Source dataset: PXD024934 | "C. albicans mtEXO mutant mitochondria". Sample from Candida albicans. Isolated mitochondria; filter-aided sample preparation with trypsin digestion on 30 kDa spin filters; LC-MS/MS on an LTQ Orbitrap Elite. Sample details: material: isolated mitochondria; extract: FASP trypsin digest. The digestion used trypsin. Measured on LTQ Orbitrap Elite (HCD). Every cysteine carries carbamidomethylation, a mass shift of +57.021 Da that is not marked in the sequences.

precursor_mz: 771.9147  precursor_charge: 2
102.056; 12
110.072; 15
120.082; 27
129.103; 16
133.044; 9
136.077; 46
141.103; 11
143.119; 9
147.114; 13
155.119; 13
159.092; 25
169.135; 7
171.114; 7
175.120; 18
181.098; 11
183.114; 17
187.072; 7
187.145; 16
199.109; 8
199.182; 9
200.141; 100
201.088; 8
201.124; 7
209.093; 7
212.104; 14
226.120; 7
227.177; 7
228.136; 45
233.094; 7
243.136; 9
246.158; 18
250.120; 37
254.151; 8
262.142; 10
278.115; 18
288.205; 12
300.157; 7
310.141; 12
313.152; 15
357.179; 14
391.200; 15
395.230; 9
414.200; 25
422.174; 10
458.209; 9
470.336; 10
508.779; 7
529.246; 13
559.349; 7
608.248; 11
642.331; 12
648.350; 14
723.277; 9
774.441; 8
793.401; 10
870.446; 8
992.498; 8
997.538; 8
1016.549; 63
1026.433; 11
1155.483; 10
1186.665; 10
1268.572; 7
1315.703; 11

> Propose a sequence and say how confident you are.
1. NIEGLPTMQALLDK - 99%

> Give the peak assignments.
102.056  imm E
129.103  y1-H2O
147.114  y1
200.141  a2
228.136  b2
262.142  y2
300.157  int. IEG
357.179  b3
414.200  b4
458.209  int. PTMQ
508.779  y9 2+
529.246  int. PTMQA
559.349  y5
642.331  int. PTMQAL
1016.549  y9
1186.665  y11
1315.703  y12

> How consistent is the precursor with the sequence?
Calc. m/z 771.9134, error +1.6 ppm.

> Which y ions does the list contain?
y1, y2, y5, y9, y11 and y12.

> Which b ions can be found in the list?
b2, b3 and b4.